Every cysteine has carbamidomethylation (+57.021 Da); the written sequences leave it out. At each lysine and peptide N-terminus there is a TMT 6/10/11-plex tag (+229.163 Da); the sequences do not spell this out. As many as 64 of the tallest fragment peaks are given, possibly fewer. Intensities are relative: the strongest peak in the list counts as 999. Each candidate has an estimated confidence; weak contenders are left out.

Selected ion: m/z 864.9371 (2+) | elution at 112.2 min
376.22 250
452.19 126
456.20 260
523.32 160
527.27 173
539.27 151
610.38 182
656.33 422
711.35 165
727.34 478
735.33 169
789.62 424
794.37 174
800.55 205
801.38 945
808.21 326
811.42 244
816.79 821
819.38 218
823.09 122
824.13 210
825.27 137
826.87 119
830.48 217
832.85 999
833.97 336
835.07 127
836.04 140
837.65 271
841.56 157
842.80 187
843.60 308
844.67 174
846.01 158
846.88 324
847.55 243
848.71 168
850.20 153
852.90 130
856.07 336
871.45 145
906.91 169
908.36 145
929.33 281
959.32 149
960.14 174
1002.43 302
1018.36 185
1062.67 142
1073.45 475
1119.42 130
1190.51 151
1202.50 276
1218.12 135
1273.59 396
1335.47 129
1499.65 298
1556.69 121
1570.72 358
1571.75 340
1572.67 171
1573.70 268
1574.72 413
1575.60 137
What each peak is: y1 +K 376.22 | y2 +F 523.32 | y3 +S 610.38 | y4 +T 711.35 | y5 +C 871.45 | y6 +M 1002.43 | y7 +A 1073.45 | y8 +E 1202.50 | y9 +A 1273.59 | b2 +PE 456.20 | b3 +A 527.27 | b4 +E 656.33 | b5 +A 727.34 | b7 +MC 1018.36 | b8 +T 1119.42 | b10-H2O 1335.47 | p-H2O++ 856.07
Peptide call: PEAEAMCTSFK
How sure: near certain, 99%
Chemical formula: C69[13C]8H123N15[15N]2O23S2
Cleavages seen: 9 of 10
Protein match: Albumin (Alb, P07724)
Location: 142-152
Taxon: Mus musculus
Precursor neutral mass: 1727.860 Da
Order not fixed by the main ion series: P1-E2

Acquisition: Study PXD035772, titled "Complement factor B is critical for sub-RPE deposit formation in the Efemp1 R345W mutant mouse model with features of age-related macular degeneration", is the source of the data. Sample origin: Mus musculus. Digestion protease: trypsin. The fragmentation method was CID, and the measurements were made on Orbitrap Fusion Lumos. Fragments were measured at unit resolution, so match them within 0.5 m/z.